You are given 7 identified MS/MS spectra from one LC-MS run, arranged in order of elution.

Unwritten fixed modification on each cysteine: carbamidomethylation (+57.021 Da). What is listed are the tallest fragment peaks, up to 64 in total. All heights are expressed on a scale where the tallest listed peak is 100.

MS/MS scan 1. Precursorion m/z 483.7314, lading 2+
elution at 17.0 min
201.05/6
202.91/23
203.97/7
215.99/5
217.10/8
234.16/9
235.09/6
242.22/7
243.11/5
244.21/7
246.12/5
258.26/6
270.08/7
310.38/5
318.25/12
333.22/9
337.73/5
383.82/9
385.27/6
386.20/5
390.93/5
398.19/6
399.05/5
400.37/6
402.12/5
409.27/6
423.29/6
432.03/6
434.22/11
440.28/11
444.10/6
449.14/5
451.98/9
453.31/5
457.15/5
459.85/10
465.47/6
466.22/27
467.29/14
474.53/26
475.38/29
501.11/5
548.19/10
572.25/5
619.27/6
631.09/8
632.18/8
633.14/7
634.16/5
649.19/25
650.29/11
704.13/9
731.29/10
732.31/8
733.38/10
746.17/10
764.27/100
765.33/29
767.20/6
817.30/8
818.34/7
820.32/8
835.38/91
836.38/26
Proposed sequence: MADTNTSVK, 99%
PTMs: none
Calculated mass: 965.4488 Da
Backbone bonds with an ion: 8 of 8
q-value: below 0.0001
From protein: Putative uncharacterized protein YvcB (yvcB, O06966)
What each peak is:
y7	764.27
y8	835.38
y7+i	765.33
precursor-H2O²⁺	474.53
y8+i	836.38
y6	649.19
b2	202.91
b3	318.25
y6+i	650.29
y4	434.22
y5	548.19
y3	333.22
b7-NH3	704.13
y6-NH3	632.18
y8-H2O	817.30
b8	820.32
y2	246.12

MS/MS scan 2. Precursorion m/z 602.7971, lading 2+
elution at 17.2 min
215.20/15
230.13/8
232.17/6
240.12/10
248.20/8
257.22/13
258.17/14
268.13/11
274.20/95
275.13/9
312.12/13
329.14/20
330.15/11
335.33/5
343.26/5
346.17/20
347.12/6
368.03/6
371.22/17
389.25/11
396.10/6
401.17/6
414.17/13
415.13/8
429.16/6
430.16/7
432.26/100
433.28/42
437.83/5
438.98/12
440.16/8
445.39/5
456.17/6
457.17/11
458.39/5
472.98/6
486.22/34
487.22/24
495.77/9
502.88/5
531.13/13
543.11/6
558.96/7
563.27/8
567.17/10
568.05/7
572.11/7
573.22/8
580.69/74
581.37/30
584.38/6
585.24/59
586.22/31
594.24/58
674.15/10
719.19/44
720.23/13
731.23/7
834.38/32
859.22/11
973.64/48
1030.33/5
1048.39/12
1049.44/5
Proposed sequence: TIRDGMGQNGR, 99%
PTMs: none
Calculated mass: 1203.5779 Da
Backbone bonds with an ion: 8 of 10
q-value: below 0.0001
From protein: Urease subunit alpha (ureC, P77837)
What each peak is:
precursor-H2O²⁺	594.24
b9	973.64
y7	719.19
b4	486.22
y8	834.38
y3	346.17
y3-NH3	329.14
b3	371.22
b2	215.20
y5	531.13
y7+i	720.23
b8	859.22
y4-NH3	457.17
b6	674.15
y9²⁺	495.77
b7	731.23
y4-H2O	456.17
y2	232.17
b10	1030.33
a3	343.26

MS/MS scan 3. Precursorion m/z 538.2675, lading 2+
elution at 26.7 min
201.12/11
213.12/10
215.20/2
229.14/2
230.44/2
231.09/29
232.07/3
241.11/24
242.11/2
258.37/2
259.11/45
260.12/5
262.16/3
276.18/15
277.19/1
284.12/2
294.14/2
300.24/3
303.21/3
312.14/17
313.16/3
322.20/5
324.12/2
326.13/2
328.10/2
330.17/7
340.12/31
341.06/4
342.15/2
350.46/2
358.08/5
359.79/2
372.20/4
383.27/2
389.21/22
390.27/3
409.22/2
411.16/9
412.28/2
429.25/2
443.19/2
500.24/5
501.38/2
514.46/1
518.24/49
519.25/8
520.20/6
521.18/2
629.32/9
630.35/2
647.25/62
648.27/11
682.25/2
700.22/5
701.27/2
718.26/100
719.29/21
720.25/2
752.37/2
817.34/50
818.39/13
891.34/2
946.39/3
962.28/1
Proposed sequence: EEVAEELTR, 99%
PTMs: none
Calculated mass: 1074.5193 Da
Backbone bonds with an ion: 7 of 8
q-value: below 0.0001
From protein: N-acetyl-S-alkylcysteine monooxygenase (cmoO, O34846)
What each peak is:
y6	718.26
y5	647.25
y7	817.34
y4	518.24
b2	259.11
b3-H2O	340.12
a2	231.09
b2-H2O	241.11
y3	389.21
y6+i	719.29
y2	276.18
y7+i	818.39
y5+i	648.27
y5-H2O	629.32
b4-H2O	411.16
y4+i	519.25
a3	330.17
y4-H2O	500.24
y6-H2O	700.22
b3	358.08
y3-NH3	372.20
y8	946.39
y3+i	390.27
y4-H2O+i	501.38
y7²⁺	409.22
b4-H2O+i	412.28

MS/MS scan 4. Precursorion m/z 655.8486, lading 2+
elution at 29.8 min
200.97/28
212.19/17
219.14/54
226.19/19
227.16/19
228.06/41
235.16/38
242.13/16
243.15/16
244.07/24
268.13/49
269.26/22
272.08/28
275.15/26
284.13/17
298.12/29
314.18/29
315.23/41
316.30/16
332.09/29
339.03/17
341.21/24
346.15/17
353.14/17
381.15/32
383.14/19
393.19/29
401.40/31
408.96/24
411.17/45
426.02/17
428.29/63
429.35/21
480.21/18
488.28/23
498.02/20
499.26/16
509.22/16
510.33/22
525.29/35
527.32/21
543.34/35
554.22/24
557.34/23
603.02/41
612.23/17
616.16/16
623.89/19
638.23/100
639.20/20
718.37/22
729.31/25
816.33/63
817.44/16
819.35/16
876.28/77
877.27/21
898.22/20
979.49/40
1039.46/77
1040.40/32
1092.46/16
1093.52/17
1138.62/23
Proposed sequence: SMLYSLQAGGKR, 99%
PTMs: none
Calculated mass: 1309.6813 Da
Backbone bonds with an ion: 6 of 11
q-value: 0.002
From protein: Farnesyl diphosphate synthase (ispA, P54383)
What each peak is:
b8-H2O	876.28
y8	816.33
b2	219.14
y9	979.49
b3-H2O	314.18
b3	332.09
b2-H2O	200.97
y7	729.31
y8²⁺	408.96
a5	554.22
y5	488.28
b8-H2O+i	877.27
y8+i	817.44
y6	616.16
y10	1092.46

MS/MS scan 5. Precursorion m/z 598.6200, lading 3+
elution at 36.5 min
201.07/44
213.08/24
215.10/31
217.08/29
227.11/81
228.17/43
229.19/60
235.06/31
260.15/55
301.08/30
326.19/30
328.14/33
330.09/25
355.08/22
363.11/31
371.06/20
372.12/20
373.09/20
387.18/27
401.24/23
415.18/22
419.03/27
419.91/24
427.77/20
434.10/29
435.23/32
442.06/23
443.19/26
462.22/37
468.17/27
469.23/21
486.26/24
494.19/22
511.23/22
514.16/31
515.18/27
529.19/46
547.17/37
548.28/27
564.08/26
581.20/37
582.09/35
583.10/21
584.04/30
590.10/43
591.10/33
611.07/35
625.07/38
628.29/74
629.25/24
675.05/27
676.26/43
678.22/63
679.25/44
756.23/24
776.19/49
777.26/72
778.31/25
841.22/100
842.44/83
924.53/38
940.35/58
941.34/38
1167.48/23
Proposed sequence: IDVDANPEVYSESDIK, 99%
PTMs: none
Calculated mass: 1792.8367 Da
Backbone bonds with an ion: 9 of 15
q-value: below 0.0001
From protein: Dimodular nonribosomal peptide synthase (dhbF, P45745)
What each peak is:
y7 or y15²⁺	841.22
b6	628.29
y6	678.22
b2	229.19
y8	940.35
y2	260.15
a2	201.07
y12²⁺	676.26
y8+i	941.34
y4	462.22
b3	328.14
b5	514.16
y10²⁺	584.04
b9-H2O²⁺	468.17
b4	443.19
a5	486.26
b6+i	629.25
a4	415.18
b8²⁺	427.77

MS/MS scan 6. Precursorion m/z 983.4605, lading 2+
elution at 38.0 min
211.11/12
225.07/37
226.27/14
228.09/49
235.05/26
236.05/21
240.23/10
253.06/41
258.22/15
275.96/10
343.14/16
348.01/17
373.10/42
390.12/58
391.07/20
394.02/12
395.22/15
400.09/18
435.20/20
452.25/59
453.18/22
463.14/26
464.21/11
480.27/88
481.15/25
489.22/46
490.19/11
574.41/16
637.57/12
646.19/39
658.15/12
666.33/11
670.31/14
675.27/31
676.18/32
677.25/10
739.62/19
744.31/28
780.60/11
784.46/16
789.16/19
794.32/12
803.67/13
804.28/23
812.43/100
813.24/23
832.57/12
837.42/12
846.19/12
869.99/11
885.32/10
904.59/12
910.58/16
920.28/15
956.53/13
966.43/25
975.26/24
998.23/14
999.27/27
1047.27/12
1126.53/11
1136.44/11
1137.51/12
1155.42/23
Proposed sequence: NLDHPIDDSFHWVNEK, 99%
PTMs: none
Calculated mass: 1964.9017 Da
Backbone bonds with an ion: 8 of 15
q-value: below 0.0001
From protein: Polyketide biosynthesis malonyl-ACP decarboxylase PksF (pksF, P40804)
What each peak is:
y6	812.43
b4	480.27
y3	390.12
b2	228.09
y4	489.22
y3-NH3	373.10
b11²⁺	646.19
y5	675.27
b4-NH3	463.14
b4+i	481.15
y6+i	813.24
y3+i	391.07
b3	343.14
b8	920.28
b10-NH3	1137.51
b2-NH3	211.11
y6-H2O	794.32
b10-H2O	1136.44
y4+i	490.19
y14²⁺	869.99
a10	1126.53
b4-NH3+i	464.21

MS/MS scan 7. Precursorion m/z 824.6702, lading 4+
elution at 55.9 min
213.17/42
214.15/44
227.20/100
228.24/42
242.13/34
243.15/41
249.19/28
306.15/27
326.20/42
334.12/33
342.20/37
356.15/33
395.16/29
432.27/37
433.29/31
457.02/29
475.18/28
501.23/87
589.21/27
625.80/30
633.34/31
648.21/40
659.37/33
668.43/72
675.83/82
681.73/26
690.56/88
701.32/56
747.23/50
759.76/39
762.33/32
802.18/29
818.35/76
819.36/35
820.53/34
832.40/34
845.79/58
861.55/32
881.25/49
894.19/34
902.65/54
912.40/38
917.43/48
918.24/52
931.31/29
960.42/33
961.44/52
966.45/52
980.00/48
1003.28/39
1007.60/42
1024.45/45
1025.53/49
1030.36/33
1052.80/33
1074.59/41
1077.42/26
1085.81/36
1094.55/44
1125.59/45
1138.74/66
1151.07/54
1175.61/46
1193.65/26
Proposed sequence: FWVAEHHNNDEIAGSAPEVLLGYLAASTRK, 90%
PTMs: none
Calculated mass: 3294.6422 Da
Backbone bonds with an ion: 7 of 29
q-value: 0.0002
From protein: N-acetyl-S-alkylcysteine monooxygenase (cmoO, O34846)
What each peak is:
b11²⁺	690.56
y18²⁺	902.65
y9	966.45
b18²⁺	1003.28
b19²⁺	1052.80
b2	334.12
y6 or b5	633.34
b10²⁺	625.80
a2	306.15

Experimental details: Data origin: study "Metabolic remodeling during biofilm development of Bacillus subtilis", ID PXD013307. The sample was taken from Bacillus subtilis subsp. subtilis NCIB 3610 = ATCC 6051 = DSM 10. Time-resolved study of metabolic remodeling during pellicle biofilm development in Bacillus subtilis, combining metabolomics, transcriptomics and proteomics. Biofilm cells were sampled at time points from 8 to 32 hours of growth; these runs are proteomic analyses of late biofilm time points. Sample details: strain: NCIB 3610; material: pellicle biofilm cells; time: 28 h. Proteins were cut into peptides with trypsin. The spectra were recorded with HCD fragmentation. Fragment tolerance: 0.5 m/z.